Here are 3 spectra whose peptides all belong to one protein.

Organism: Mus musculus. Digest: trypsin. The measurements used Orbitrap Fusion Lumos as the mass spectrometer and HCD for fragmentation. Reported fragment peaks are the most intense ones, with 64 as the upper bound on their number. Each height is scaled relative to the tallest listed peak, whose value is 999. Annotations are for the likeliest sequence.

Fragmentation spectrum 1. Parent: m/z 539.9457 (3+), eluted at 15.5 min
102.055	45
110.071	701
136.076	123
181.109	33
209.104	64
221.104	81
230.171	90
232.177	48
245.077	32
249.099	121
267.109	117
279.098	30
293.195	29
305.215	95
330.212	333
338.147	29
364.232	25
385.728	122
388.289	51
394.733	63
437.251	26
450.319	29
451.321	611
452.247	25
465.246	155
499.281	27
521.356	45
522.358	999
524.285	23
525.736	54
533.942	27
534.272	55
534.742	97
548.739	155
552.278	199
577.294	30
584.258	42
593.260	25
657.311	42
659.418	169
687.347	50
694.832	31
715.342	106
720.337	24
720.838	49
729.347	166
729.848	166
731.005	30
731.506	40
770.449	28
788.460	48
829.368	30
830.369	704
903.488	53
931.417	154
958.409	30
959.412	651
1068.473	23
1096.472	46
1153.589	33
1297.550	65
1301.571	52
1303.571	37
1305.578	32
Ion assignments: [(451.321, "y1"), (522.358, "y2"), (659.418, "y3"), (330.212, "y3++"), (788.460, "y4"), (394.733, "y4++"), (903.488, "y5"), (452.247, "y5++"), (1153.589, "y7"), (577.294, "y7++"), (465.246, "b1"), (552.278, "b2"), (715.342, "b3"), (830.369, "b4"), (959.412, "b5"), (1096.472, "b6"), (548.739, "b6++"), (584.258, "b7++"), (770.449, "y4-H2O"), (385.728, "y4-H2O++"), (437.251, "a1"), (524.285, "a2"), (687.347, "a3"), (931.417, "a5"), (1068.473, "a6"), (533.942, "p-H2O+++"), (534.272, "p-NH3+++"), (181.109, "HA-CO internal"), (209.104, "HA internal"), (245.077, "DE internal"), (249.099, "EH-H2O internal"), (267.109, "EH internal"), (279.098, "YD internal"), (338.147, "EHA internal"), (102.055, "Imm-E"), (110.071, "Imm-H"), (136.076, "Imm-Y"), (305.215, "intact tag")]
Best match: (tmtpro)-C(cam)SYDEHAK(tmtpro)
Estimated probability: 99%

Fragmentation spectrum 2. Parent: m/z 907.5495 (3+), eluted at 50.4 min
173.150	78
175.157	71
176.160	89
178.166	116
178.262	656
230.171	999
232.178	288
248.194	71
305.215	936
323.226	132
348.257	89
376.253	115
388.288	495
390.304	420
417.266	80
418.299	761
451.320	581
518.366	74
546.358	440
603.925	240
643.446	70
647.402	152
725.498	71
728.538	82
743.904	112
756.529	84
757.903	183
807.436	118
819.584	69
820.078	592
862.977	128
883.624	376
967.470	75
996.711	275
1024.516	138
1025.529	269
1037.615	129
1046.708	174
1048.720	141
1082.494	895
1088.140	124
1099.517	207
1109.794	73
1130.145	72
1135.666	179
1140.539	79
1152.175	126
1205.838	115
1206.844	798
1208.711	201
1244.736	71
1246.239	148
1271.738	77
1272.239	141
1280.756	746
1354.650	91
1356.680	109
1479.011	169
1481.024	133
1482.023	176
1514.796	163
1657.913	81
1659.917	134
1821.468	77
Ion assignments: [(451.320, "y1"), (883.624, "y2"), (996.711, "y3"), (1109.794, "y4"), (1206.844, "y5"), (603.925, "y5++"), (820.078, "y6++"), (1037.615, "y9++"), (1088.140, "y10++"), (1152.175, "y11++"), (418.299, "b1"), (546.358, "b2"), (647.402, "b3"), (807.436, "b4"), (967.470, "b5"), (1082.494, "b6"), (1514.796, "b7"), (757.903, "b7++"), (862.977, "b9++"), (1135.666, "b11++"), (390.304, "a1"), (518.366, "a2"), (643.446, "K(tmtpro)PL internal"), (756.529, "K(tmtpro)PLL internal"), (305.215, "intact tag")]
Best match: (tmtpro)-LQTC(cam)C(cam)DK(tmtpro)PLLK(tmtpro)K(tmtpro)
Estimated probability: 99%

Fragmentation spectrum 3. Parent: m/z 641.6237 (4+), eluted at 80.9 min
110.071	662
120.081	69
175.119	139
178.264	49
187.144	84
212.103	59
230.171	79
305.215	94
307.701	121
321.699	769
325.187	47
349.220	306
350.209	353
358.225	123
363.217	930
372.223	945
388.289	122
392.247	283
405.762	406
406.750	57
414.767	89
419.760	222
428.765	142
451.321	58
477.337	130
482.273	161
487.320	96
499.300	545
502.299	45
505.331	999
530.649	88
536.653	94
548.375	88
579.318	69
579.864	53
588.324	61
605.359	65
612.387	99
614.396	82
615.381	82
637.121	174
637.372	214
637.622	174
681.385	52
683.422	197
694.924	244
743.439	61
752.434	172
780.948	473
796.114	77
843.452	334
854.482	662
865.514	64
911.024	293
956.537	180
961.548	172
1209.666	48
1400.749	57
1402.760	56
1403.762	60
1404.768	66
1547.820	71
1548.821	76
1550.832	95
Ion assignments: [(175.119, "y1"), (499.300, "y4"), (612.387, "y5"), (683.422, "y6"), (843.452, "y7"), (956.537, "y8"), (694.924, "y9++"), (752.434, "y10++"), (780.948, "y11++"), (854.482, "y12++"), (911.024, "y13++"), (961.548, "y14++"), (392.247, "b1"), (505.331, "b2"), (321.699, "b3++"), (743.439, "b4"), (372.223, "b4++"), (428.765, "b5++"), (502.299, "b6++"), (588.324, "b8++"), (536.653, "b9+++"), (482.273, "y4-NH3"), (487.320, "b2-H2O"), (363.217, "b4-H2O++"), (419.760, "b5-H2O++"), (579.318, "b8-H2O++"), (477.337, "a2"), (614.396, "a3"), (637.121, "p-H2O++++"), (637.372, "p-NH3++++"), (212.103, "PN internal"), (325.187, "IPN internal"), (605.359, "GDK(tmtpro) internal"), (110.071, "Imm-H"), (120.081, "Imm-F"), (305.215, "intact tag"), (637.622, "p-NH3++++ isotope")]
Best match: (tmtpro)-SLHTLFGDK(tmtpro)LC(cam)AIPNLR
Estimated probability: 99%

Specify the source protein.
Albumin (Alb, P07724).

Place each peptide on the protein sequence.
CSYDEHAK (58-65), SLHTLFGDKLCAIPNLR (89-105), LQTCCDKPLLKK (299-310).

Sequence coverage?
6% coverage, from 37 of 608 residues.